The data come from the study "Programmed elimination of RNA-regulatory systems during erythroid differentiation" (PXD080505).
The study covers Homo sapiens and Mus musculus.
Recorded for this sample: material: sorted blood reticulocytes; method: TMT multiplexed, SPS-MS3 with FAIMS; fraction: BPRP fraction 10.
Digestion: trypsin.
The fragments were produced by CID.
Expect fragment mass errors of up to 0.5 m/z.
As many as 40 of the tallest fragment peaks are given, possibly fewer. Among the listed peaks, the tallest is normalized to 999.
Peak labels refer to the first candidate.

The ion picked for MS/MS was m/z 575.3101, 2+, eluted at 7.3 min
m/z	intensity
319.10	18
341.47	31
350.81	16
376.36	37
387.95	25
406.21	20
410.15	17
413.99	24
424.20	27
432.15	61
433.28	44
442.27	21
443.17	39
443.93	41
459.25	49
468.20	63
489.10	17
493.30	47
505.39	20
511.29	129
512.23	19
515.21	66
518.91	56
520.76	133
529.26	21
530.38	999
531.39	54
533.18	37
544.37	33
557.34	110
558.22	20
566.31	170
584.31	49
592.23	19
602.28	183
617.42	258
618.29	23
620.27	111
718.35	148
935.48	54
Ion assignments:
376.36,y(1) +K[TMT6plex]
433.28,y(2) +G
530.38,y(3) +P
617.42,y(4) +S
718.35,y(5) +T
935.48,y(7) +GC[Carbamidomethyl]
468.20,y(7)²⁺
518.91,y(8)²⁺ +T
432.15,b(4)
533.18,b(5) +T
620.27,b(6) +S
515.21,b(5)-H2O
602.28,b(6)-H2O
566.31,prec-H2O²⁺
531.39,y(3) iso1
618.29,y(4) iso1
Potential peptides:
1. ITGC[Carbamidomethyl]TSPGK[TMT6plex] (99%)
Elemental formula: C45[13C]4H85N12[15N]O16S
Calculated monoisotopic mass: 1148.6062 Da
Precursor mass error: -0.5 ppm
Protein: T-complex protein 1 subunit delta (Cct4, P80315)
Protein's organism: Mus musculus
Order not fixed by the main ion series: G3-C4